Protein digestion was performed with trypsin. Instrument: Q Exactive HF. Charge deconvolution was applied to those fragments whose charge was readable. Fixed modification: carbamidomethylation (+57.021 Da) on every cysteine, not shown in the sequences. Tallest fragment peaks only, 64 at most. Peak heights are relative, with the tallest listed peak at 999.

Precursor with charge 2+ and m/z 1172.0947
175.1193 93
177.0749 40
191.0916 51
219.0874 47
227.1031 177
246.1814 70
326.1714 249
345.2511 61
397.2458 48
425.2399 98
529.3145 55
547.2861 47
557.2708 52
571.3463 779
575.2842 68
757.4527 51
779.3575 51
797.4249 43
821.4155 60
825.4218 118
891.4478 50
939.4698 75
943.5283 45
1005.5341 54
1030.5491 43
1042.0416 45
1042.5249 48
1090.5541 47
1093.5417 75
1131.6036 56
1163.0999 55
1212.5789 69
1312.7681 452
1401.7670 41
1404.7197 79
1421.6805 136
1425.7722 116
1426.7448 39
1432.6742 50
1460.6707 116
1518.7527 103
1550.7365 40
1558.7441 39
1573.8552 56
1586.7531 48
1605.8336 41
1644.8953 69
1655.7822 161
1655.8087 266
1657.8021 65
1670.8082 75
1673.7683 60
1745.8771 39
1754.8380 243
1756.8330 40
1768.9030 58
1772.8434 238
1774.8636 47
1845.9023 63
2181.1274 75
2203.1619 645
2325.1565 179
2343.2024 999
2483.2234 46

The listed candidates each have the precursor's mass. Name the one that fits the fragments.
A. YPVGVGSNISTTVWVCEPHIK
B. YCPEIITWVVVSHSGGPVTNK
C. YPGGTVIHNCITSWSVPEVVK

The answer is C.

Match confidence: firm
Identified fragments:
246.1814 → y2
326.1714 → internal VPE
345.2511 → y3
425.2399 → internal VPEV
547.2861 → a6
557.2708 → b6-H2O
571.3463 → y5
575.2842 → b6
757.4527 → y7
825.4218 → b8
939.4698 → b9
943.5283 → y8
1030.5491 → y9
1042.0416 → y19++
1090.5541 → y20++
1131.6036 → y10
1163.0999 → p-H2O++
1212.5789 → b11
1404.7197 → y12
1518.7527 → y13
1558.7441 → a14
1586.7531 → b14
1655.7822 → b15-H2O
1655.8087 → y14
1673.7683 → b15
1754.8380 → b16-H2O
1768.9030 → y15
1772.8434 → b16